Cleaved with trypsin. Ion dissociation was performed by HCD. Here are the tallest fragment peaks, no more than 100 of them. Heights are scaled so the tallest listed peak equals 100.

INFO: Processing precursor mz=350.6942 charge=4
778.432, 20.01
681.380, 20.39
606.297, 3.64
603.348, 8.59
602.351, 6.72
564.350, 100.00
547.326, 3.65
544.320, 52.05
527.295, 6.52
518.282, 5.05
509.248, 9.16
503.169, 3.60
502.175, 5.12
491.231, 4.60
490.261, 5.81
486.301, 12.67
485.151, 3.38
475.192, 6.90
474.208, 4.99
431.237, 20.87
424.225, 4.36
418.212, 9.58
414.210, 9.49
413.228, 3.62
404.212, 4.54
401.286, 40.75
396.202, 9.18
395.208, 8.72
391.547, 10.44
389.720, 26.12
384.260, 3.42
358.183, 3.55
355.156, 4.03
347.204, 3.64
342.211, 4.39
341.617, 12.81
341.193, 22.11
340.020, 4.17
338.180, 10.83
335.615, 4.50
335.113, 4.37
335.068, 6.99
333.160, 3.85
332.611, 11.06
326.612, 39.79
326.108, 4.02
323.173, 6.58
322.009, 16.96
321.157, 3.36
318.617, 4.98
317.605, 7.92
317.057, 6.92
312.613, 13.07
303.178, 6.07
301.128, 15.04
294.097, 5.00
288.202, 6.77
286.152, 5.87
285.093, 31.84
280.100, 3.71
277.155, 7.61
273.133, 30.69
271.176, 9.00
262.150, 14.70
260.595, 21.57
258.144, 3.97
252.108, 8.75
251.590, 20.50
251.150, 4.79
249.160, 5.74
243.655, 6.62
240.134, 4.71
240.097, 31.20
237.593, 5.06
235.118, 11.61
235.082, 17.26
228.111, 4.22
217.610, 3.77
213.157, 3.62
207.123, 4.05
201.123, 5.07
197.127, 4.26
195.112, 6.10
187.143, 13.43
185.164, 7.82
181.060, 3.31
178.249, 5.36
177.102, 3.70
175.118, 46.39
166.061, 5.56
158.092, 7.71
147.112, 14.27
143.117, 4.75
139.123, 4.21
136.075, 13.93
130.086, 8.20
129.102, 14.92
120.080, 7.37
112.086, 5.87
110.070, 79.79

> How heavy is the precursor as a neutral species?
Subtract 1.00728 from the m/z and multiply the result by 4: 1398.748 Da.

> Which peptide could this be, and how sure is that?
ISHGNLPHLQQR
Posterior probability: 99%
Not ruled out: none

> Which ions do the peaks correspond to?
175.118: y1
303.178: y2
431.237: y3
544.320: y4
681.380: y5
341.193: y5^2
778.432: y6
389.720: y6^2
201.123: b2
338.180: b3
395.208: b4
509.248: b5
286.152: b8^3
158.092: y1-NH3
413.228: y3-H2O
414.210: y3-NH3
527.295: y4-NH3
491.231: b5-H2O
110.070: imm. H
112.086: imm. R-NH3

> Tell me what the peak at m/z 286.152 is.
The peak at m/z 286.152 belongs to b8^3, i.e. the first 8 residues (ISHGNLPH), charge 3+.

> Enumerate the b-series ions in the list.
b2, b3, b4, b5 and b8.

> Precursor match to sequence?
The error is -0.2 ppm, given a calculated m/z of 350.6943.